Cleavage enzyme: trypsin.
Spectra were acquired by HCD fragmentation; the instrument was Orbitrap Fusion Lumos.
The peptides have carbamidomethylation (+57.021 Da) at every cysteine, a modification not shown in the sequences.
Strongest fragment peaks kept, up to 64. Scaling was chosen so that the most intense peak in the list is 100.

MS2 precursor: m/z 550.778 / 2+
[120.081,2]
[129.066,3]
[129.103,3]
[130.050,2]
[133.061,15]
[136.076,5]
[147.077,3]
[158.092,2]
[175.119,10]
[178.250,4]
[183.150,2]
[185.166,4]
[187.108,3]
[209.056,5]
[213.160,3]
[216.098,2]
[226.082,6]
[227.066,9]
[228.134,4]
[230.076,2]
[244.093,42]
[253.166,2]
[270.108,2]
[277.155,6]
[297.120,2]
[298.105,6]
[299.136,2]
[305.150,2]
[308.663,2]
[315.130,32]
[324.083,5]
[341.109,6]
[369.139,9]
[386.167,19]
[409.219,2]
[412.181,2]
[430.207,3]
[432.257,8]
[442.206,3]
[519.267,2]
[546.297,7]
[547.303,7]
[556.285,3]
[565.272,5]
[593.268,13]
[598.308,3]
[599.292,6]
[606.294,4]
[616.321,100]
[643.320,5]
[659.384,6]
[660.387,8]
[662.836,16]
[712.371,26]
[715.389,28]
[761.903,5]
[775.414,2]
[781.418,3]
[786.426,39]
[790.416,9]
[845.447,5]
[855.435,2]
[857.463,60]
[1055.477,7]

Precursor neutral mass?
By the relation M = (m/z − 1.00728) × 2, M is 1099.541 Da.

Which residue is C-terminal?
Residue: arginine (R).

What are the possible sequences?
DQAAVPSWAR (99%)

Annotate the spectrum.
158.092: y1-NH3, 175.119: y1, 216.098: a2, 226.082: b2-H2O, 227.066: b2-NH3, 244.093: b2, 297.120: b3-H2O, 298.105: b3-NH3, 308.663: y5++, 315.130: b3, 369.139: b4-NH3, 386.167: b4, 442.206: int. PSWA, 519.267: y4, 598.308: y5-H2O, 599.292: y5-NH3, 616.321: y5, 715.389: y6, 786.426: y7, 857.463: y8

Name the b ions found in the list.
b2, b3 and b4.

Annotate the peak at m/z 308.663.
m/z 308.663 corresponds to y5++, i.e. the last 5 residues (PSWAR), charge 2+.